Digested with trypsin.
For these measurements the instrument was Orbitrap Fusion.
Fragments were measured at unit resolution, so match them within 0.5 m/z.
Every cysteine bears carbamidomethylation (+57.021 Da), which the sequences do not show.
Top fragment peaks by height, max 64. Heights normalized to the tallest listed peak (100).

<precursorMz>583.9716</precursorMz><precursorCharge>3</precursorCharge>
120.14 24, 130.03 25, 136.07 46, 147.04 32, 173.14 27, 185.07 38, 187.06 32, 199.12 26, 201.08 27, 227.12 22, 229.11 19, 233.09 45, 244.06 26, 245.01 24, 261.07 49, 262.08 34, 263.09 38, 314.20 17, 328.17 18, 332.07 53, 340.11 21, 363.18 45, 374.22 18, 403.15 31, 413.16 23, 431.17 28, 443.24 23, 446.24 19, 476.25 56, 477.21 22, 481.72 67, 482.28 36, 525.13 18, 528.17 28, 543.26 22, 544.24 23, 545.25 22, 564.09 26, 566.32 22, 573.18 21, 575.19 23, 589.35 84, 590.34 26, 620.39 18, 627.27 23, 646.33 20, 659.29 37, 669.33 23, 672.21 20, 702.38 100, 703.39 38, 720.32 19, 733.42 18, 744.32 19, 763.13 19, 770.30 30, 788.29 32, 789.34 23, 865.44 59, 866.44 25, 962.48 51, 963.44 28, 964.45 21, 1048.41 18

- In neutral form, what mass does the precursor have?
  The neutral mass is 1748.893 Da, from (m/z − 1.00728) × 3.

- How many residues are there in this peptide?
  Number of residues: 15.

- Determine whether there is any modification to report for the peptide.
  No modification to report.

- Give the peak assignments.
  {"147.04": "y(1)", "262.08": "y(2)", "363.18": "y(3)", "476.25": "y(4)", "589.35": "y(5)", "702.38": "y(6)", "865.44": "y(7)", "962.48": "y(8)", "481.72": "y(8)^2", "261.07": "b(2)", "332.07": "b(3)", "431.17": "b(4)", "544.24": "b(5)", "659.29": "b(6)", "788.29": "b(7)", "443.24": "b(8)^2", "1048.41": "b(9)", "130.03": "y(1)-NH3", "413.16": "b(4)-H2O", "233.09": "a(2)", "244.06": "y(2)-H2O or b(2)-NH3", "136.07": "immonium Y", "477.21": "y(4) isotope", "590.34": "y(5) isotope", "703.39": "y(6) isotope", "866.44": "y(7) isotope", "963.44": "y(8) isotope"}

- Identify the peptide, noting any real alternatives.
  MEAVLDEPYILLTDK
Est. probability: 99%
Also possible: nothing close

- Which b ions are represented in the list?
  b2, b3, b4, b5, b6, b7, b8 and b9.

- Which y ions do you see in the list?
  y1, y2, y3, y4, y5, y6, y7 and y8.

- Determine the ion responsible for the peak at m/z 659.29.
  Assignment for m/z 659.29: b(6), i.e. the first 6 residues (MEAVLD), charge 1+.

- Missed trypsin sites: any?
  No.